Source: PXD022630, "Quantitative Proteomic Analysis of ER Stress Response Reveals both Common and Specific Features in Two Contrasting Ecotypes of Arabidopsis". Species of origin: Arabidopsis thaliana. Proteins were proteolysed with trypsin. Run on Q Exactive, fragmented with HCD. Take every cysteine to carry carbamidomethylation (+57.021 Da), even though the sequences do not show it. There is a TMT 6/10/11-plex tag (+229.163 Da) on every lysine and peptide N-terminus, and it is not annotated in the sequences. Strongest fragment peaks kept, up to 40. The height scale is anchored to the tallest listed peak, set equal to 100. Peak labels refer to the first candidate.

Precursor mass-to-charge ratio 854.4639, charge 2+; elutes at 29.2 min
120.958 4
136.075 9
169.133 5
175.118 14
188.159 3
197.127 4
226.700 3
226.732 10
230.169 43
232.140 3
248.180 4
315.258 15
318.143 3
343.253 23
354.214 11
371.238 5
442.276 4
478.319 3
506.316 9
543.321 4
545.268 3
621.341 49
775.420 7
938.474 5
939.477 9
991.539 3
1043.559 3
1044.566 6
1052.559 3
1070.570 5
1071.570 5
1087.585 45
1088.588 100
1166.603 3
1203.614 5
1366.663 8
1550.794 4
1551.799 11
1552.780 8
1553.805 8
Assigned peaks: 621.341 b3, 1087.585 y10, 230.169 whole tag, 343.253 b1, 315.258 a1, 175.118 y1, 354.214 y3-NH3, 136.075 Imm-Y, 506.316 b2, 775.420 b5, 938.474 b6, 371.238 y3, 169.133 int(PV-CO), 197.127 int(PV), 442.276 y4, 543.321 y5, 318.143 int(PGY), 478.319 a2, 545.268 int(PGYLN)
Potential peptides:
1) LYDPGYLNTAPVR, probability 0.99
Modifications: only the fixed ones
Calculated monoisotopic mass: 1706.9195 Da
Precursor error: -3.6 ppm
Order not fixed by the main ion series: P4-G5, L7-N8, P11-V12